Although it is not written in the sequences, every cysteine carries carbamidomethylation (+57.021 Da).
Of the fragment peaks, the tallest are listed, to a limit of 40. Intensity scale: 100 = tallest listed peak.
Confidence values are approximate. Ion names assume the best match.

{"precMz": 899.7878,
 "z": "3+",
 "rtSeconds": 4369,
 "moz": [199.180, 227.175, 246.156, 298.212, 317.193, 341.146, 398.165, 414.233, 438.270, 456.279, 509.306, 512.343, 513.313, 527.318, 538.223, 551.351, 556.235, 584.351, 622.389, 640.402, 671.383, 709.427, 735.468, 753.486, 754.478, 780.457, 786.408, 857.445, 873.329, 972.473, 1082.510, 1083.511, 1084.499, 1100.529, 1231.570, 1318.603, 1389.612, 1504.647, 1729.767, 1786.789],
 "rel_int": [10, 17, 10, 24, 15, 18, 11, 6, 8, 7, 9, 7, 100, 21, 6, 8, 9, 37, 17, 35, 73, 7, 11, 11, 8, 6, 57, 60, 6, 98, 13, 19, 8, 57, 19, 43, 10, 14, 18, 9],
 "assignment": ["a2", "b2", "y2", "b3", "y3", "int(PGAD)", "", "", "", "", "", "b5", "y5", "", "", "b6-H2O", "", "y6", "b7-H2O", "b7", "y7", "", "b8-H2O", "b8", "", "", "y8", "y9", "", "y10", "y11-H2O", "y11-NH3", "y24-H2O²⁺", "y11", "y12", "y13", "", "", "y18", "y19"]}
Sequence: LLALTGAISAGPGADASMQDADSAPVAAR
Posterior probability: 99%
Calculated mass: 2696.3439 Da
Backbone bonds with an ion: 18 of 28
Organism: Sordaria macrospora
Measured neutral mass: 2696.342 Da
Order not shown by the fragments: L4-T5, G6-A7, S9-A10, P12-A16, P25-V26, A28-R29

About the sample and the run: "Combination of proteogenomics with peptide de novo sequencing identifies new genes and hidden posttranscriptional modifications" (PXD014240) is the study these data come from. The biological source of the sample is Sordaria macrospora. Conditions of this sample: strain: R19027 (wild type); genotype: wild type; genome: PRJNA391581; material: mycelium; time: 7 days; medium: BMM liquid medium; method: trypsin digestion, pH 8. Protease for the digest: trypsin.